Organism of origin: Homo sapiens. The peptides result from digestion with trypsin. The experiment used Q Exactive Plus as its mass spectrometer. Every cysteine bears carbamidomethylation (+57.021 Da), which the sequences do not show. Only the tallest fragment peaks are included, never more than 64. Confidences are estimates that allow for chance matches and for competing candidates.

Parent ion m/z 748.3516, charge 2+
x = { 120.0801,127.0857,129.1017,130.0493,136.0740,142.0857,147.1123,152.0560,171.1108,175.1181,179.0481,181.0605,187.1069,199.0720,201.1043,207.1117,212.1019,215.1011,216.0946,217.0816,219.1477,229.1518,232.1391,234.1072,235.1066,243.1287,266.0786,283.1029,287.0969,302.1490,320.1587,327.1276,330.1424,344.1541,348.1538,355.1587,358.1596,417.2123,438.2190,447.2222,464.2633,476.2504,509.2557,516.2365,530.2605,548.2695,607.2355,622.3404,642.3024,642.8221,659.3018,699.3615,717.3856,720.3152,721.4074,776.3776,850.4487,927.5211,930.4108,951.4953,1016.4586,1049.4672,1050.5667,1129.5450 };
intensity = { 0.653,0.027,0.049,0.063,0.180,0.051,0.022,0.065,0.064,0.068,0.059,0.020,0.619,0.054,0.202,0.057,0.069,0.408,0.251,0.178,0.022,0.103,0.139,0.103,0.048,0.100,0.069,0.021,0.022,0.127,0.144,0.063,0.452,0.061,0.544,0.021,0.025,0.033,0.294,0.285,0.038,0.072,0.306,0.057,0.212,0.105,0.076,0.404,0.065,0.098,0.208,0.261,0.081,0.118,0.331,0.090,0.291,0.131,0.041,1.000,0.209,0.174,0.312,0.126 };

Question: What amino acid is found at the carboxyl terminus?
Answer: Arginine, R.

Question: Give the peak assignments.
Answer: y1 175.12, y2 232.14, y5 607.24, y6 720.32, y9 1049.47, b3 348.15, b4 447.22, b5 548.27, b7 776.38, y4-98 438.22, y5-98 509.26, y6-98 622.34, y7-98 721.41, y8-98 850.45, y8-18 930.41, y9-98 951.50, y9-98^2 476.25, y9-18^2 516.24, y10-98 1050.57, b3-18 330.14, b5-18 530.26, b6-18 659.30, a3 320.16, p-98^2 699.36, internal SF-28 207.11, internal SF 235.11, imm(F) 120.08

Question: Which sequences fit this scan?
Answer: [+42.0106]-ASFVTEVLAHS[+79.9663]GR
Estimated probability: 99%

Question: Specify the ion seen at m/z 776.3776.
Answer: The peak at m/z 776.3776 is the ion b7, which here means the first 7 residues (ASFVTEV), charge 1+.

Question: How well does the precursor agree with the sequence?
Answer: +1.2 ppm, based on a calculated m/z of 748.3507.